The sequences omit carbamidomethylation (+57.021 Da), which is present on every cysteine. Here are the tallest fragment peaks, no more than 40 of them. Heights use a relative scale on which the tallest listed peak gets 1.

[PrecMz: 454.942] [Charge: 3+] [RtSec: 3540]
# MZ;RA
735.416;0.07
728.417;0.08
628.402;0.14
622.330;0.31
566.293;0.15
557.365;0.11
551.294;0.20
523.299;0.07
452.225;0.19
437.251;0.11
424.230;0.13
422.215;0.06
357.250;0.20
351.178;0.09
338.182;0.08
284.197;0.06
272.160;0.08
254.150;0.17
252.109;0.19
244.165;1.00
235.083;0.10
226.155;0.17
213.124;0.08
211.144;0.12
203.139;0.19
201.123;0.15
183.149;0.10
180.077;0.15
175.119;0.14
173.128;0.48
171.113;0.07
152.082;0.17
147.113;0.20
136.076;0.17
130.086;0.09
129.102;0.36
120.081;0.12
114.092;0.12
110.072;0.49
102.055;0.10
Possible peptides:
1. SLNHVAIASILPK | firm
Modified residues: none | Theoretical neutral mass: 1361.8031 Da | Intensity explained: 75% | Bond coverage: 9 of 12 | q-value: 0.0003 | Species: Equus caballus | Neutral mass: 1361.804 Da
Ion assignments:
- imm. H, 110.072
- y1-H2O, 129.102
- y1-NH3, 130.086
- y1, 147.113
- internal-VA, 171.113
- a2, 173.128
- internal-LP-CO, 183.149
- b2, 201.123
- internal-LP, 211.144
- y2-H2O, 226.155
- y2, 244.165
- internal-NH, 252.109
- internal-IAS-H2O, 254.150
- internal-IAS, 272.160
- internal-VAI, 284.197
- internal-NHV, 351.178
- y3, 357.250
- internal-NHVA, 422.215
- a4, 424.230
- b4, 452.225
- a5, 523.299
- b5, 551.294
- y5, 557.365
- b6, 622.330
- y6, 628.402
- b7, 735.416

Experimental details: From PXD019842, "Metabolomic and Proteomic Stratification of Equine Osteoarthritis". Species: Equus caballus. Experimental condition: material: synovial fluid; extract: ProteoMiner depleted. Digestion protease: trypsin. Acquisition instrument: Q Exactive.